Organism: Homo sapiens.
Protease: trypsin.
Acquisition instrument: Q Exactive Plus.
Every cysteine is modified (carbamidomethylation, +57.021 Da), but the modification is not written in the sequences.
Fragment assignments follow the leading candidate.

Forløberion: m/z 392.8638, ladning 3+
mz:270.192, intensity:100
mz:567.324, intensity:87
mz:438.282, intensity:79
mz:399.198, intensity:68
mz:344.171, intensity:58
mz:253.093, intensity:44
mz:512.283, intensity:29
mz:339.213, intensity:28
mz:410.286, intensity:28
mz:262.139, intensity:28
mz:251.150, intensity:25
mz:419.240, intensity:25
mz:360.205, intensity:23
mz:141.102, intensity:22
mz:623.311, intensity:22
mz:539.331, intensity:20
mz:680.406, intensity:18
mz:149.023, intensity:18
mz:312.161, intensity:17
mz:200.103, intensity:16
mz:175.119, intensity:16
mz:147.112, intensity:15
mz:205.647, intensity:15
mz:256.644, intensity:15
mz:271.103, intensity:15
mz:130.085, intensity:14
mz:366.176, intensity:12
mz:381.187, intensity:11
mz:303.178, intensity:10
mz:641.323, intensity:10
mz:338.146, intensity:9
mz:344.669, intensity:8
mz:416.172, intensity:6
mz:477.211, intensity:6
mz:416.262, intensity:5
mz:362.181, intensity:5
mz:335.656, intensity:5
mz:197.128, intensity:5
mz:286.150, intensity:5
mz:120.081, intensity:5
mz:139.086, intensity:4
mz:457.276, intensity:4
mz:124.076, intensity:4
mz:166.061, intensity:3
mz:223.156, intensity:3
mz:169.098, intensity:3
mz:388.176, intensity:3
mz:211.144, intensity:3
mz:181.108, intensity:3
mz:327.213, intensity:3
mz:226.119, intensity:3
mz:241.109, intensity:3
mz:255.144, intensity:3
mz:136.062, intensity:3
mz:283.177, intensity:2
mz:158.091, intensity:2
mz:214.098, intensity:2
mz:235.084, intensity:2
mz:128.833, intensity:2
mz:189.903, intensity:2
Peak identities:
ion	m/z
y1	147.11
y2	262.14
y3	399.20
y3²⁺	200.10
y4	512.28
y4²⁺	256.64
y5	641.32
b2	270.19
y1-NH3	130.09
y3-H2O	381.19
y5-H2O	623.31
y5-H2O²⁺	312.16
b3-H3PO4	339.21
b4-H3PO4	438.28
b5-H3PO4	567.32
b6-H3PO4	680.41
parent-H3PO4³⁺	360.21
IH-CO internal	223.16
IH internal	251.15
HD internal	253.09
IHD internal	366.18
Candidate: RLS(+79.97)VEIHDK
Reliability: 0.99
Modifications: phosphorylation on S3; Elemental formula: C47H82N15O18P; Monoisotopic mass: 1175.5700 Da; Precursor mass error: -0.4 ppm; From protein: Potassium channel subfamily K member 10 (KCNK10, P57789); Protein positions: 357-365; Organism: Homo sapiens; Residues whose order the peaks leave open: R1-L2, S3-V4